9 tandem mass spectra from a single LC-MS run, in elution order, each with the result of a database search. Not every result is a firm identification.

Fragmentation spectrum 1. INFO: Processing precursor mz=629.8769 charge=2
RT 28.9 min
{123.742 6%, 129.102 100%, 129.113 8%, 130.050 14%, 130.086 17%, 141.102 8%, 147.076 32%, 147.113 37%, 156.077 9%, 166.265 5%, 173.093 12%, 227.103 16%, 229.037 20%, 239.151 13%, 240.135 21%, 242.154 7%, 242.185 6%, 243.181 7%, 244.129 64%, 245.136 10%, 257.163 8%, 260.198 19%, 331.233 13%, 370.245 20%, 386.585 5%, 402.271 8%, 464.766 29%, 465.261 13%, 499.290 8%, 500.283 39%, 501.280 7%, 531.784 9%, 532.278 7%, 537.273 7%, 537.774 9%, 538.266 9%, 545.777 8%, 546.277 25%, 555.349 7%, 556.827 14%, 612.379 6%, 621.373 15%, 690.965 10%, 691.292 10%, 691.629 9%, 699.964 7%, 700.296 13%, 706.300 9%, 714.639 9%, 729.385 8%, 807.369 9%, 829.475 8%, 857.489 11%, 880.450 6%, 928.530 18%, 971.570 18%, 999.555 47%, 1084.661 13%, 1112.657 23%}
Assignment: KERSGVSLAALK, high, 90%
Peak identities:
m/z 129.10: y1-18
m/z 244.13: SGV internal
m/z 999.56: b10
m/z 500.28: b10^2+
m/z 147.11: y1
m/z 464.77: b9^2+
m/z 1112.66: b11
m/z 240.14: b2-18
m/z 260.20: y2
m/z 971.57: a10
m/z 928.53: b9
m/z 130.09: y1-17
m/z 621.37: p-17^2+
m/z 556.83: b11^2+
m/z 331.23: y3
m/z 857.49: b8
m/z 402.27: y4
m/z 129.11: Imm-R
m/z 501.28: b4
m/z 242.19: y2-18

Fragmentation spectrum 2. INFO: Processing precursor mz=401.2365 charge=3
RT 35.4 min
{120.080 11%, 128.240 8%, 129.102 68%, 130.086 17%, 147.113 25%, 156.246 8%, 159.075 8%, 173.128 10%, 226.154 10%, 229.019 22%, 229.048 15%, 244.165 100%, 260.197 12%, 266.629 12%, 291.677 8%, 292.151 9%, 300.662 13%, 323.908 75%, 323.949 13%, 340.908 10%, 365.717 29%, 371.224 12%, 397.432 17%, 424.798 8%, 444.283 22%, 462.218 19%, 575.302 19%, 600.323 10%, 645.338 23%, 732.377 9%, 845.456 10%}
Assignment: KKC(+57.02)DLISIPK, very high, 99%
Peak identities:
m/z 244.17: y2
m/z 129.10: b2^2+
m/z 147.11: y1
m/z 645.34: b5
m/z 444.28: y4
m/z 130.09: y1-17
m/z 266.63: b4^2+
m/z 226.15: y2-18
m/z 845.46: b7

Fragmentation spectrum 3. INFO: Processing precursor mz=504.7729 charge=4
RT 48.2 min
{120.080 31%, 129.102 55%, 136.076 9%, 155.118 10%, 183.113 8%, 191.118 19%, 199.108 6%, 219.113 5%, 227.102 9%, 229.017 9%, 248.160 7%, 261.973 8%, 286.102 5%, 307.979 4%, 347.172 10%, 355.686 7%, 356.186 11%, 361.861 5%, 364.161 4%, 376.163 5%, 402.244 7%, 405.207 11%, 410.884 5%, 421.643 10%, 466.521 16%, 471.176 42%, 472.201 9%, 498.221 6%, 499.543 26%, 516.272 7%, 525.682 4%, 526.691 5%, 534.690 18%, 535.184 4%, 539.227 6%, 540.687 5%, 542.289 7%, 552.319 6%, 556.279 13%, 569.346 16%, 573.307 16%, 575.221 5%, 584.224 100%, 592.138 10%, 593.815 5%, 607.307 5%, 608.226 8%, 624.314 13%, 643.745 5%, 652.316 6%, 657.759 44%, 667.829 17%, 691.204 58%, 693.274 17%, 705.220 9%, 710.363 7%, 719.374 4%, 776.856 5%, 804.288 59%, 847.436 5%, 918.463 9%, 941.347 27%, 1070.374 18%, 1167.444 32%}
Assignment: KQLQALSSELAQARDETK, high, 90%
Peak identities:
m/z 129.10: y1-18
m/z 120.08: b2-18^2+
m/z 667.83: y12^2+
m/z 569.35: b5
m/z 624.31: y11^2+
m/z 918.46: y8
m/z 516.27: y9^2+
m/z 248.16: y2
m/z 552.32: b5-17
m/z 847.44: y7
m/z 719.37: y6

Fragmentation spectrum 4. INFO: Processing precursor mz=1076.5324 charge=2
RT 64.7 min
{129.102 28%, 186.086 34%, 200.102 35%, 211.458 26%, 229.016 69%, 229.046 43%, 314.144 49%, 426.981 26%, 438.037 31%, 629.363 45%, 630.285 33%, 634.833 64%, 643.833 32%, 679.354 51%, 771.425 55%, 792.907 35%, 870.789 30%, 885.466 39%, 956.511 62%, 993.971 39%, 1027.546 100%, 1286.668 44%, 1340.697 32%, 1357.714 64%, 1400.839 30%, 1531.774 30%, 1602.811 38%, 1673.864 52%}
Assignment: KTVQTAAANAASTAASSAAQNAF, high, 90%
Peak identities:
m/z 1027.55: b11
m/z 634.83: b14-18^2+
m/z 1357.71: b15
m/z 956.51: b10
m/z 771.43: b8
m/z 1673.86: b19
m/z 679.35: b15^2+
m/z 314.14: AQN internal
m/z 629.36: b6
m/z 1286.67: b14
m/z 885.47: b9
m/z 1602.81: b18
m/z 200.10: AQ internal
m/z 792.91: b18-18^2+
m/z 186.09: AN internal
m/z 643.83: b14^2+
m/z 1340.70: b15-17
m/z 1531.77: b17

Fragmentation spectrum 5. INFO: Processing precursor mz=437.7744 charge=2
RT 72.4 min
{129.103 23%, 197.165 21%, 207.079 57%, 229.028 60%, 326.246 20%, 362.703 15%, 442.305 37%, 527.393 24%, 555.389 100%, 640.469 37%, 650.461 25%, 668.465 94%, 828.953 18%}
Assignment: KTLVLLMG, high, 90%
Peak identities:
m/z 555.39: b5
m/z 668.47: b6
m/z 207.08: y2
m/z 442.31: b4
m/z 650.46: b6-18
m/z 527.39: a5
m/z 326.25: LVL internal

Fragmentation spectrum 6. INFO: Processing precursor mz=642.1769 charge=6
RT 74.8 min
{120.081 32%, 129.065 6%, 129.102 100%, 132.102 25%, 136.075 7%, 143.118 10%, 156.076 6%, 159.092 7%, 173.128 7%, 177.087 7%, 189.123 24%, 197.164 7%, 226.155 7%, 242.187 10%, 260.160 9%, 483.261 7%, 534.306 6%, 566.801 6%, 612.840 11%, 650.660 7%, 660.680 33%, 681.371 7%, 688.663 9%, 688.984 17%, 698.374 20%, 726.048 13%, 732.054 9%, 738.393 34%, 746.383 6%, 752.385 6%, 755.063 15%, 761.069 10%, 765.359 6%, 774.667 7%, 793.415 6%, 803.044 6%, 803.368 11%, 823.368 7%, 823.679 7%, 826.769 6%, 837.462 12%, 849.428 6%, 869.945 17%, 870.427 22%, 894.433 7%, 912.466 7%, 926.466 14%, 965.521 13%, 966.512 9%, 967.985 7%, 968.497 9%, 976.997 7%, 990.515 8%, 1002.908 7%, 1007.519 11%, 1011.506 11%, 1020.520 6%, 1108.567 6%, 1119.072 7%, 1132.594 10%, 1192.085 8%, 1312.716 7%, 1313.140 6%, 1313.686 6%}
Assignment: KIPKPGPRSGRFSC(+57.02)EPAGGLTSLTEPPKGPGFGVQAGL, low, 60% / none of these, low, 40%
Peak identities:
m/z 660.68: b19^3+
m/z 120.08: Imm-F
m/z 132.10: y1
m/z 189.12: y2
m/z 698.37: b20^3+
m/z 869.95: y18-17^2+
m/z 612.84: y13^2+
m/z 1132.59: b22-17^2+
m/z 761.07: b22^3+
m/z 242.19: b2
m/z 732.05: b21^3+
m/z 260.16: y3
m/z 990.52: b19^2+
m/z 534.31: PPKGPG internal

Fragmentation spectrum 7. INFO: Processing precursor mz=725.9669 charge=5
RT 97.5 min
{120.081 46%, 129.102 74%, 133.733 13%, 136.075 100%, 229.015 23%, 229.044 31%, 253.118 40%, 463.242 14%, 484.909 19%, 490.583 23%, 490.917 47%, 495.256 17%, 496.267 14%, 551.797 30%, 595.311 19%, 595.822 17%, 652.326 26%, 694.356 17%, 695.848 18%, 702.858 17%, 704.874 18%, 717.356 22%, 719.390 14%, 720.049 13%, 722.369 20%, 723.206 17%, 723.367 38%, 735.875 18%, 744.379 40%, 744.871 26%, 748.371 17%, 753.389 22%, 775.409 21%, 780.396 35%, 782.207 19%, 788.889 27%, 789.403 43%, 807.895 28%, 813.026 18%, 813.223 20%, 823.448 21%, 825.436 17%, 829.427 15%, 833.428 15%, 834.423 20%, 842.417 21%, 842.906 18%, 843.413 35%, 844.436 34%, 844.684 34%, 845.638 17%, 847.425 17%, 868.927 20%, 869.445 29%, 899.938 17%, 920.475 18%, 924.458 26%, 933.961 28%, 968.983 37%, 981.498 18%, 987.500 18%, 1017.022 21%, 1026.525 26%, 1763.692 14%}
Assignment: KVQRAVC(+57.02)M(+15.99)LSNTTAIAEAWARLDHKFDLMYA, high, 90%
Peak identities:
m/z 136.08: Imm-Y
m/z 120.08: Imm-F
m/z 744.38: b13-18^2+
m/z 253.12: y2
m/z 968.98: y16^2+
m/z 780.40: b14-17^2+
m/z 551.80: b9^2+
m/z 788.89: b14^2+
m/z 652.33: b11^2+
m/z 924.46: y15-18^2+
m/z 744.87: b13-17^2+
m/z 753.39: b13^2+
m/z 722.37: p-18^5+
m/z 868.93: y14^2+
m/z 595.31: b10^2+
m/z 695.85: y11-18^2+
m/z 495.26: b8^2+
m/z 825.44: b7-17
m/z 694.36: b12-17^2+
m/z 702.86: b12^2+
m/z 833.43: y13^2+

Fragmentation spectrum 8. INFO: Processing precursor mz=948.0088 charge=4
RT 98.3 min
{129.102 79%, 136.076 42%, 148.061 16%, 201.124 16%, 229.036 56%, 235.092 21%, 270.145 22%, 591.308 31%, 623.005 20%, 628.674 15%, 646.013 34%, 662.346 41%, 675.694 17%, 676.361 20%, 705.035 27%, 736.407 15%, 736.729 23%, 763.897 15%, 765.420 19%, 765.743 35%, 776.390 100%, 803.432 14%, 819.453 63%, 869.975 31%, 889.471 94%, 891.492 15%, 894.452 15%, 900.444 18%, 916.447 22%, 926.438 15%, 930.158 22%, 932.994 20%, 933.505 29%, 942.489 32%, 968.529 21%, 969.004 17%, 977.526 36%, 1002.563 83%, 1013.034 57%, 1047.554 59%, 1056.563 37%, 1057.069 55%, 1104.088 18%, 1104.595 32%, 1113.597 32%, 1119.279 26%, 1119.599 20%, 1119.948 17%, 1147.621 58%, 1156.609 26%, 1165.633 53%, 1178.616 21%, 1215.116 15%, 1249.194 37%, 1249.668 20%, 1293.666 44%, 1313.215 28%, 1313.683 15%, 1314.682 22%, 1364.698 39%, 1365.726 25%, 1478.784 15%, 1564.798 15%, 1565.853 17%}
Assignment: KIANPVEGSSGRQVTITGSAASISLAQYLINARLSSE, high, 90%
Peak identities:
m/z 776.39: y7
m/z 889.47: y8
m/z 1002.56: y9
m/z 819.45: b16^2+
m/z 1047.55: b22-18^2+
m/z 1147.62: y10-18
m/z 1013.03: b21^2+
m/z 1057.07: b22^2+ isotope
m/z 1165.63: y10
m/z 1293.67: y11
m/z 136.08: Imm-Y
m/z 662.35: y6
m/z 1364.70: y12
m/z 1056.56: b22^2+
m/z 977.53: b20^2+
m/z 1104.60: b23-17^2+
m/z 591.31: y5
m/z 869.98: b17^2+
m/z 1156.61: b24^2+
m/z 968.53: b20-18^2+
m/z 1178.62: b12-18
m/z 235.09: y2
m/z 932.99: b19-18^2+
m/z 1104.09: b23-18^2+
m/z 969.00: b20-17^2+
m/z 675.69: b21^3+
m/z 201.12: VT internal
m/z 148.06: y1

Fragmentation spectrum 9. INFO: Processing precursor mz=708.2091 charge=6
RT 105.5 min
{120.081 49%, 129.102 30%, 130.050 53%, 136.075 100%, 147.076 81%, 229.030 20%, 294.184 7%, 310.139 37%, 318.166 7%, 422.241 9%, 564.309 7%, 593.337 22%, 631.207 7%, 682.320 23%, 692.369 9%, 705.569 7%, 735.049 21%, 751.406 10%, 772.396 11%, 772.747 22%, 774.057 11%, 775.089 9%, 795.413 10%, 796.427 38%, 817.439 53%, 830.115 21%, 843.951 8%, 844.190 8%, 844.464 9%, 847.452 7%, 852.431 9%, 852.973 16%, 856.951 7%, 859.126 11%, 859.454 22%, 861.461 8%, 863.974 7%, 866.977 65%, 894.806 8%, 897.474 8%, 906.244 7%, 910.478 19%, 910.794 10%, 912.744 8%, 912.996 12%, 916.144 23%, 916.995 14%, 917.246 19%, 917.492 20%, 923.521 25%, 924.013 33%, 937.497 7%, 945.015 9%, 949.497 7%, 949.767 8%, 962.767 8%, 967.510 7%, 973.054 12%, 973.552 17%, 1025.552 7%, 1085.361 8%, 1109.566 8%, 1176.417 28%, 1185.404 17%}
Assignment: KLHVDPENFRLLGNVLVC(+57.02)VLAHHFGKEFTPPVQAAYQ, low, 60% / none of these, low, 40%
Peak identities:
m/z 136.08: Imm-Y
m/z 147.08: y1
m/z 866.98: b15^2+
m/z 817.44: b14^2+
m/z 130.05: y1-17
m/z 120.08: Imm-F
m/z 310.14: y2
m/z 923.52: b16^2+
m/z 593.34: b5
m/z 973.55: b17^2+ isotope
m/z 973.05: b17^2+
m/z 422.24: PPVQ internal
m/z 564.31: PPVQAA internal

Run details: The sample under study is from Homo sapiens. 1% sarkosyl extraction of frontal cortex, 100,000g pellet, trypsin or Lys-N digestion, stable isotope labelled standards, label-free LC-MS/MS on Orbitrap. The sample: material: frontal cortex; clinical group: Alzheimer's disease. Protease: Lys-N. Tandem mass spectra were obtained on Orbitrap Eclipse by means of HCD fragmentation.